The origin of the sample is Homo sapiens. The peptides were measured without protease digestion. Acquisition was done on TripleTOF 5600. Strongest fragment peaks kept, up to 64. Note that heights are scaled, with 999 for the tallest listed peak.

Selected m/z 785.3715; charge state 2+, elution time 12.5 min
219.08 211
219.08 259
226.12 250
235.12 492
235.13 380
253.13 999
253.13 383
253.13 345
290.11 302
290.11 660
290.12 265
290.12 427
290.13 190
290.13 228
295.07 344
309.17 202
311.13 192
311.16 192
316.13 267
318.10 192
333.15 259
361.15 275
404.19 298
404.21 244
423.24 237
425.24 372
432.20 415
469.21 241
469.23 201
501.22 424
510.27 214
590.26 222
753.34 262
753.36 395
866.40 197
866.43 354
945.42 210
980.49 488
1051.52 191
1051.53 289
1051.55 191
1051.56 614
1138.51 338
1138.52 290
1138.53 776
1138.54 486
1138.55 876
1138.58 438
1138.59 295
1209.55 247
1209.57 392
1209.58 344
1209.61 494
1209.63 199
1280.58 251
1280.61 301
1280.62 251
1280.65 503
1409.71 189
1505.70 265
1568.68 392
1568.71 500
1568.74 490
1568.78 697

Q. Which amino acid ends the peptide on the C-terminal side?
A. Histidine, H.

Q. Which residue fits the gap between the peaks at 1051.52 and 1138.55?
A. The interval measures 87.03 and matches serine (S), residue mass 87.03.

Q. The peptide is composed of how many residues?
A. 16 residues.

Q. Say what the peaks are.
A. [(253.13, "y2 +PH"), (423.24, "y4 +GL"), (510.27, "y5 +S"), (753.36, "y7 +EN"), (866.43, "y8 +I"), (980.49, "y9 +N"), (1051.52, "y10 +A"), (1138.55, "y11 +S"), (1209.58, "y12 +A"), (1280.62, "y13 +A"), (290.12, "b3 +AAM(ox)"), (361.15, "b4 +A"), (432.20, "b5 +A"), (590.26, "b7 +SA"), (501.22, "b6-H2O")]

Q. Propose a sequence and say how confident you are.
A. {"AAM(ox)AASANIENSGLPH": "99%"}

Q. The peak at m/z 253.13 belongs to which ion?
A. m/z 253.13 is identified as y2, representing the last 2 residues (PH), charge 1+.

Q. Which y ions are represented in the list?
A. y2, y4, y5, y7, y8, y9, y10, y11, y12 and y13.

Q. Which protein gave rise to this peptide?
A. Porimin (TMEM123, Q8N131), residues 30 to 45.